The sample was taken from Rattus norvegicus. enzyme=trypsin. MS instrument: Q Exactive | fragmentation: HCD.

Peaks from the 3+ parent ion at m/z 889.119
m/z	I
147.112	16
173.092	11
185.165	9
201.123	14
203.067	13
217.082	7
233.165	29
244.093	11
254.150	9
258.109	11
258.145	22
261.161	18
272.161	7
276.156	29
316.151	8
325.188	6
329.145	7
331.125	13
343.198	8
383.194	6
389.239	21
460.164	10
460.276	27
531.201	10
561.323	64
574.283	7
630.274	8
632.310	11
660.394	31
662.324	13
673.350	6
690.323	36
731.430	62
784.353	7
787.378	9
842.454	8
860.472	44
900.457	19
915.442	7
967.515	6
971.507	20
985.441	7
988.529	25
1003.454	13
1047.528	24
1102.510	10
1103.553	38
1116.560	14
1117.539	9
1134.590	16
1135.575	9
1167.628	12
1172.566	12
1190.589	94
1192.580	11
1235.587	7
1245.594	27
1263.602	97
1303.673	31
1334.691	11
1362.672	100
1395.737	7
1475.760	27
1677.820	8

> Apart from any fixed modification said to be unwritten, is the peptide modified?
No, nothing to report.

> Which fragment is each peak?
- 147.112: y1
- 276.156: y2
- 389.239: y3
- 460.276: y4
- 561.323: y5
- 660.394: y6
- 731.430: y7
- 860.472: y8
- 988.529: y9
- 1103.553: y10
- 1190.589: y11
- 1303.673: y12
- 261.161: b2
- 690.323: b5
- 787.378: b6
- 900.457: b7
- 1047.528: b8
- 1263.602: b10
- 632.310: b10++
- 1362.672: b11
- 1475.760: b12
- 1677.820: b14
- 258.145: y2-H2O
- 272.161: y5-H2O++
- 842.454: y8-H2O
- 971.507: y9-NH3
- 1116.560: b9-H2O
- 1245.594: b10-H2O
- 233.165: a2
- 662.324: a5
- 173.092: internal TA
- 201.123: internal IS
- 203.067: internal SD
- 217.082: internal SE
- 244.093: internal DQ
- 258.109: internal QE
- 316.151: internal SEV
- 329.145: internal QEA
- 331.125: internal SDQ
- 343.198: internal AVTA
- 460.164: internal SDQE
- 574.283: internal PIFSE
- 673.350: internal PIFSEV

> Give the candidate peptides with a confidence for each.
1) LFYEHPIFSEVISDQEAVTAIEK	99%

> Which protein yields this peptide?
L-serine dehydratase/L-threonine deaminase (Sds, P09367), residues 271 to 293.

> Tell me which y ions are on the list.
y1, y2, y3, y4, y5, y6, y7, y8, y9, y10, y11 and y12.

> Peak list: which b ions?
b2, b5, b6, b7, b8, b10, b11, b12 and b14.

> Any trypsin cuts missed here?
No missed cleavages.